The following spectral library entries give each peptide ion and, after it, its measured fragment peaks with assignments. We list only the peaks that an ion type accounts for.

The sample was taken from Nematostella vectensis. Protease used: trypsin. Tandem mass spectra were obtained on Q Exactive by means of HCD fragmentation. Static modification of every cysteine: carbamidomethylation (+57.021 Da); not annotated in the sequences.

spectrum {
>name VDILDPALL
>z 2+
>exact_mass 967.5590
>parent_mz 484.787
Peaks
70.066=9[Imm-P]  72.081=11[Imm-V]  86.097=100[Imm-L/I]  132.102=22[y1]  169.097=8[int(PA)]  187.108=2[a2]
201.122=2[int(DI-CO)]  215.102=4[b2]  229.118=3[int(DI)]  245.185=10[y2]  282.181=5[int(PAL)]  284.124=5[int(DPA)]
328.187=6[b3]  342.202=3[int(DIL)]  397.206=3[int(LDPA)]  413.276=3[y4]  457.228=2[int(DILD)]  510.293=2[y5-H2O]
556.297=4[b5]  724.386=5[b7]
}
How sure: 98%

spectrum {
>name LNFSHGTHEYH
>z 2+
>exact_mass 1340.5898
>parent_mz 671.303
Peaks
102.055=21[Imm-E]  110.072=46[Imm-H]  120.081=6[Imm-F]  136.076=21[Imm-Y]  156.077=100[y1]  211.106=6[b2-NH3]
228.134=41[b2]  301.130=8[y2-H2O]  319.139=27[y2]  375.202=9[b3]  440.689=13[y7 2+]  448.179=6[y3]
484.202=7[y8 2+]  512.239=10[b9 2+]  557.738=13[y9 2+]  585.239=5[y4]  614.761=14[y10 2+]  638.307=7[b6-H2O]
662.289=13[parent-H2O 2+]  662.786=16[parent-NH3 2+]  743.312=16[y6]  880.368=10[y7]  894.407=6[b8]  967.403=11[y8]
1023.465=14[b9]  1114.480=8[y9]  1186.524=14[b10]
}
How sure: 99%

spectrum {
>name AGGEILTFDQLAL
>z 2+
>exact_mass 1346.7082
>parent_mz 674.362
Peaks
101.071=25[a2]  102.055=8[Imm-E]  120.081=41[Imm-F]  129.066=12[b2]  132.102=93[y1]  185.128=28[y2-H2O]
186.088=18[b3]  187.072=25[int(GE)]  197.129=16[int(LT-H2O)]  203.139=100[y2]  215.139=10[int(LT)]  227.175=11[int(IL)]
242.149=8[int(QL)]  243.134=11[int(EI)]  244.093=58[int(DQ)]  249.124=14[int(TF)]  287.136=11[a4]  297.119=11[b4-H2O]
300.154=16[int(GEI)]  315.130=65[b4]  357.176=46[int(DQL)]  364.152=17[int(TFD)]  391.162=30[int(FDQ)]  400.219=31[a5]
410.204=16[b5-H2O]  428.214=71[b5]  477.236=8[int(LTFD)]  492.208=27[int(TFDQ)]  513.302=19[a6]  523.288=9[b6-H2O]
541.299=40[b6]  624.335=17[b7-H2O]  642.347=16[b7]  771.409=18[b8-H2O]  789.414=22[b8]  886.428=8[b9-H2O]
904.436=15[b9]  1014.485=16[b10-H2O]  1032.498=46[b10]  1145.574=9[b11]
}
How sure: 99%

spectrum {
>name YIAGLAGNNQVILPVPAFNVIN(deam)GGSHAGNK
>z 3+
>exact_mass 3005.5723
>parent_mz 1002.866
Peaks
211.144=9[int(LP)]  242.150=13[int(IAG)]  243.109=10[int(NQ)]  249.160=49[a2]  262.119=11[int(FN)]  277.155=22[b2]
310.212=10[int(LPV)]  316.166=15[int(PAF)]  318.178=9[y3]  377.220=9[a4]  389.215=12[y4]  405.214=20[b4]
430.209=29[int(PAFN)]  490.301=11[a5]  518.300=12[b5]  529.275=34[int(PAFNV)]  589.342=15[b6]  626.326=12[int(PVPAFN)]
658.325=11[y13 2+]  670.331=11[y7]  709.333=9[y8-H2O]  727.347=79[y8]  733.854=12[y15-NH3 2+]  742.368=82[y15 2+]
840.426=25[y17 2+]  842.373=100[y9]  896.971=14[y18 2+]  955.458=83[y10]  985.483=12[b10-NH3]  1054.531=16[y11]
1084.543=16[b11-NH3]  1101.569=32[b11]  1168.567=25[y12]  1197.624=17[b12-NH3]  1214.653=26[b12]  1310.717=12[b13-NH3]
1315.637=12[y13]  1327.739=19[b13]  1466.698=11[y15-NH3]  1483.730=79[y15]  1679.851=52[y17]  1792.931=13[y18]
}
How sure: 99%